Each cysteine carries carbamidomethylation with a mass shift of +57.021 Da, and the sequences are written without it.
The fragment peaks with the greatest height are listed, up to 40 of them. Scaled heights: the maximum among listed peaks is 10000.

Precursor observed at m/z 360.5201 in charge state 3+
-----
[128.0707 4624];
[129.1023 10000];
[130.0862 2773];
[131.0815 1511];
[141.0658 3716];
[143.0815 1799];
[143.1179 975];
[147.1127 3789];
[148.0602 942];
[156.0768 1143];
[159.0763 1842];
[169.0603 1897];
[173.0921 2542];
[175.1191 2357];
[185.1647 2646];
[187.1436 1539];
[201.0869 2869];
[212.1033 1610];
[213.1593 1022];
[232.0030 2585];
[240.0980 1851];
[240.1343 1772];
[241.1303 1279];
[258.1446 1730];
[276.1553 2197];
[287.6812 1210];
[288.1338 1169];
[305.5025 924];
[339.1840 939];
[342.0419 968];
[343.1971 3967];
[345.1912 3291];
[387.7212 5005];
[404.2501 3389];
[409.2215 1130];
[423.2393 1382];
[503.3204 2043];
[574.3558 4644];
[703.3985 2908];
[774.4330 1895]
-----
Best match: M[Oxidation]SAAEAVKEK - 0.99
Chemical formula: C44H78N12O17S | Precursor error: +5.2 ppm | Intensity explained: 50% | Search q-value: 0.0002 | Source protein: Desmoplakin (DSP, P15924) | Location: 2707-2716 | Neutral mass: 1078.538 Da
Peak identities: 129.1023 -> y1-H2O | 387.7212 -> y7++ | 574.3558 -> y5 | 343.1971 -> y6-H2O++ | 147.1127 -> y1 | 404.2501 -> y3 | 703.3985 -> y6 | 130.0862 -> y1-NH3 | 276.1553 -> y2 | 503.3204 -> y4 | 774.4330 -> y7 | 258.1446 -> y2-H2O | 423.2393 -> y8++ | 287.6812 -> y5++ | 339.1840 -> precursor-CH4SO+++

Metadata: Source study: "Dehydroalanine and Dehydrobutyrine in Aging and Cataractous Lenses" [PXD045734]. The sample comes from Homo sapiens. Recorded for this sample: material: lens fiber cells; extract: urea-insoluble fraction; lens region: cortex. Protease: trypsin. Acquisition: HCD on Q Exactive.